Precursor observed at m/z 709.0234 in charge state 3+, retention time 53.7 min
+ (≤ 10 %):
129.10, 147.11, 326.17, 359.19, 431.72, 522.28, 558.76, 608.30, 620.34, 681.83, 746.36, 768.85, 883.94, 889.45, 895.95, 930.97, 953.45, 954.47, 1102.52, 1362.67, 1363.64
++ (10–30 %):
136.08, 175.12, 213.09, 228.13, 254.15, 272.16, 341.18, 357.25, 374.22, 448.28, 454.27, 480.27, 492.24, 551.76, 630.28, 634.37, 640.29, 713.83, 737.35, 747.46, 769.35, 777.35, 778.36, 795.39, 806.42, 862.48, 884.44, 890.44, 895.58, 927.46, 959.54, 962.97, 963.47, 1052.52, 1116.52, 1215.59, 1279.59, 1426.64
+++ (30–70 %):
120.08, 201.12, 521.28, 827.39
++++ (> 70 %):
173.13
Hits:
1. SLASIVQFYYM(+15.99)WKTTDR [high, 99%]
Chemical formula: C98H145N23O28S; Share of listed intensity explained: 63%; Bonds covered: 12 of 16; Taxon: Homo sapiens
Interpreted peaks:
- 175.12: y(1)
- 492.24: y(4)
- 620.34: y(5)
- 806.42: y(6)
- 953.45: y(7)
- 1116.52: y(8)
- 558.76: y(8)++
- 1279.59: y(9)
- 640.29: y(9)++
- 1426.64: y(10)
- 713.83: y(10)++
- 827.39: y(12)++
- 883.94: y(13)++
- 927.46: y(14)++
- 962.97: y(15)++
- 201.12: b(2)
- 272.16: b(3)
- 359.19: b(4)
- 889.45: y(7)-CH4SO
- 1052.52: y(8)-CH4SO
- 681.83: y(10)-CH4SO++
- 768.85: y(11)-H2O++
- 769.35: y(11)-NH3++
- 795.39: y(12)-CH4SO++
- 930.97: y(15)-CH4SO++
- 954.47: y(15)-NH3++
- 254.15: b(3)-H2O
- 341.18: b(4)-H2O
- 454.27: b(5)-H2O
- 173.13: a(2)
- 228.13: internal-VQ
- 120.08: imm(F)
- 136.08: imm(Y)
- 884.44: y(13)++ 13C
- 963.47: y(15)++ 13C

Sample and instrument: Sample organism: Homo sapiens. Proteolysis was carried out with trypsin. Peptides were fragmented with HCD.